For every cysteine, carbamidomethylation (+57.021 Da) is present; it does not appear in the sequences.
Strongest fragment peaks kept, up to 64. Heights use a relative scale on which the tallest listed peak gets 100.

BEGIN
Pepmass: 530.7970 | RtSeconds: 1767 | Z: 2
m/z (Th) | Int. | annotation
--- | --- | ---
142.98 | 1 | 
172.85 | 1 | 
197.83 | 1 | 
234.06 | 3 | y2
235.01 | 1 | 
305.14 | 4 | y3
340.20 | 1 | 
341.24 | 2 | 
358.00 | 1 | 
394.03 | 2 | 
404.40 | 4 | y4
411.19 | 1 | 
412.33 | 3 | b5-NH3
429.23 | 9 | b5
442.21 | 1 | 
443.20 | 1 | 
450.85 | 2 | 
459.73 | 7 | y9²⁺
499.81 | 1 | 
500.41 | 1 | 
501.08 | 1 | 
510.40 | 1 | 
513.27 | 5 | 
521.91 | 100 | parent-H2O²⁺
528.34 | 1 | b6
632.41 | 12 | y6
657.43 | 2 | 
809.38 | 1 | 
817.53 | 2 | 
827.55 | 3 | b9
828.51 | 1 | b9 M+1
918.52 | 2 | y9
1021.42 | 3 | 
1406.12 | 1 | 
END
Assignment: AATNAVEVASK
Match probability: 99%
Mods: none | Chemical formula: C44H77N13O17 | Monoisotopic mass: 1059.5560 Da | Matched intensity: 81% | Bonds covered: 6 of 10 | From protein: Dodecin domain-containing protein (dnm_095260, A0A975BXF4) | Protein positions: 22-32 | Order not fixed by the main ion series: T3-A5, S10-K11

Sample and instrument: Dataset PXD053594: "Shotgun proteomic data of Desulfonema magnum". The sample is from Desulfonema magnum str. Montpellier. Sample details: material: cells; medium: 4-hydroxybenzoate; extract: whole-cell lysate, in-solution tryptic digest (shotgun). Protein digestion was performed with trypsin. Measured on Bruker Daltonics amaZon series. Fragment m/z values are accurate only to about 0.5.